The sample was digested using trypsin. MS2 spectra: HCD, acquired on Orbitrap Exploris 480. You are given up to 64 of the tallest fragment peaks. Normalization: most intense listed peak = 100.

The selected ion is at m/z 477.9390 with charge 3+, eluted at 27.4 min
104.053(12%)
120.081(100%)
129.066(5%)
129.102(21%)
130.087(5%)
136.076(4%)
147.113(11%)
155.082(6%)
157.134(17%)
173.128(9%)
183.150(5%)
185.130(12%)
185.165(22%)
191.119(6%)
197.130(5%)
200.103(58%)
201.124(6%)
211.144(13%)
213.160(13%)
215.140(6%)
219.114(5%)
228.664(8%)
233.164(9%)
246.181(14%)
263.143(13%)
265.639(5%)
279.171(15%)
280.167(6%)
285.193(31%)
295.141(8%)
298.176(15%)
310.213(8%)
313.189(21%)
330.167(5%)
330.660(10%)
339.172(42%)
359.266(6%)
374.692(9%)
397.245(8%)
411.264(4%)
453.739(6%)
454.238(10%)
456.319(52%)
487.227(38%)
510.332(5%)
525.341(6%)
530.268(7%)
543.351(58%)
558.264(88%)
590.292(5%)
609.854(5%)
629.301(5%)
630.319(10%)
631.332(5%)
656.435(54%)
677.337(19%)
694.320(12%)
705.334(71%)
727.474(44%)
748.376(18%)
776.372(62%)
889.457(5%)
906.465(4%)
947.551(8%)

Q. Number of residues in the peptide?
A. Its length is 14 residues.

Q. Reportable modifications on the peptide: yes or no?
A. No.

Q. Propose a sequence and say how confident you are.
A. SARGDAFALSPLVK (confidence 0.99)

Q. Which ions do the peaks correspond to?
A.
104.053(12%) [none]
120.081(100%) [F immonium]
129.066(5%) [none]
129.102(21%) [y(1)-18]
130.087(5%) [y(1)-17]
136.076(4%) [none]
147.113(11%) [y(1)]
155.082(6%) [none]
157.134(17%) [int AL-28]
173.128(9%) [int LS-28]
183.150(5%) [int PL-28]
185.130(12%) [int AL]
185.165(22%) [int LV-28]
191.119(6%) [int AF-28]
197.130(5%) [none]
200.103(58%) [none]
201.124(6%) [int LS]
211.144(13%) [int PL]
213.160(13%) [int LV]
215.140(6%) [none]
219.114(5%) [int AF]
228.664(8%) [y(4)^2]
233.164(9%) [none]
246.181(14%) [y(2)]
263.143(13%) [none]
265.639(5%) [none]
279.171(15%) [none]
280.167(6%) [int LSP-18]
285.193(31%) [none]
295.141(8%) [none]
298.176(15%) [int LSP]
310.213(8%) [int PLV]
313.189(21%) [none]
330.167(5%) [none]
330.660(10%) [none]
339.172(42%) [none]
359.266(6%) [y(3)]
374.692(9%) [none]
397.245(8%) [int SPLV]
411.264(4%) [int LSPL]
453.739(6%) [none]
454.238(10%) [none]
456.319(52%) [y(4)]
487.227(38%) [b(5)]
510.332(5%) [none]
525.341(6%) [y(5)-18]
530.268(7%) [a(6)]
543.351(58%) [y(5)]
558.264(88%) [b(6)]
590.292(5%) [none]
609.854(5%) [none]
629.301(5%) [none]
630.319(10%) [none]
631.332(5%) [none]
656.435(54%) [y(6)]
677.337(19%) [a(7)]
694.320(12%) [none]
705.334(71%) [b(7)]
727.474(44%) [y(7)]
748.376(18%) [a(8)]
776.372(62%) [b(8)]
889.457(5%) [b(9)]
906.465(4%) [none]
947.551(8%) [none]

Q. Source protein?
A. Methyl-coenzyme M reductase subunit alpha (mcrA, Q6LWZ5, Methanococcus maripaludis), residues 500 to 513.

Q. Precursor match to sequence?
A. Calculated m/z: 477.9367; error: +4.9 ppm.

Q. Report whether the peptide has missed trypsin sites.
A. Missed sites: 1, after R3.

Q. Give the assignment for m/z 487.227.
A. The signal at m/z 487.227 corresponds to b(5), namely the first 5 residues (SARGD), charge 1+.